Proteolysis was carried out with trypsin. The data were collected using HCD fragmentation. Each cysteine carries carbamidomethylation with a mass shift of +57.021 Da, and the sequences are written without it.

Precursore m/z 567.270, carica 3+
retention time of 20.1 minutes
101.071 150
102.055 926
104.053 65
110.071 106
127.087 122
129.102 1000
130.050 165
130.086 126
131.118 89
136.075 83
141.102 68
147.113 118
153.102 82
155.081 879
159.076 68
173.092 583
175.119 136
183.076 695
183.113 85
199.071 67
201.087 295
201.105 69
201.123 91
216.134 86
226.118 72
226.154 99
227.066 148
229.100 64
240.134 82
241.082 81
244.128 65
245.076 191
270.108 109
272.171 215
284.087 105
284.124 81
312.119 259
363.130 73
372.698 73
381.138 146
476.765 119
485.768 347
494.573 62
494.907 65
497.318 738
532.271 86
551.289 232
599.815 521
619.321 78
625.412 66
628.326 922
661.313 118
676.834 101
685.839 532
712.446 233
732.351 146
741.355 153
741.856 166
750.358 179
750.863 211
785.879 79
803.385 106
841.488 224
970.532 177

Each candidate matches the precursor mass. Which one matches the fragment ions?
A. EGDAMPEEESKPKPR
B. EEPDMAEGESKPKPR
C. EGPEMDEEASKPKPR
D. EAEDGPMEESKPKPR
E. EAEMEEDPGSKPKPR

Candidate D. Per candidate, the matched b and y ions number 9 for A, 7 for B, 7 for C, 15 for D and 9 for E.

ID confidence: 0.99
Fragment matches:
- a1, 102.06
- y11(2+), 628.33
- internal GP, 155.08
- y4, 497.32
- b2-H2O, 183.08
- a2, 173.09
- y12(2+), 685.84
- y10(2+), 599.82
- y8(2+), 485.77
- b2, 201.09
- b3-H2O, 312.12
- y6, 712.45
- y9(2+), 551.29
- y7, 841.49
- y2, 272.17
- y13(2+) 13C, 750.86
- internal ED, 245.08
- y13(2+), 750.36
- y8, 970.53
- y13-H2O(2+) 13C, 741.86
- y13-H2O(2+), 741.36
- internal ED-H2O, 227.07
- y1, 175.12
- internal GP-CO, 127.09
- y8-H2O(2+), 476.77
- internal DGP, 270.11
- y12-H2O(2+), 676.83
- internal KP, 226.15
- internal SK, 216.13
- y14(2+), 785.88
- y11-H2O(2+), 619.32
- internal PM-CO, 201.11
- y5, 625.41
- Imm-M, 104.05
- internal PM, 229.10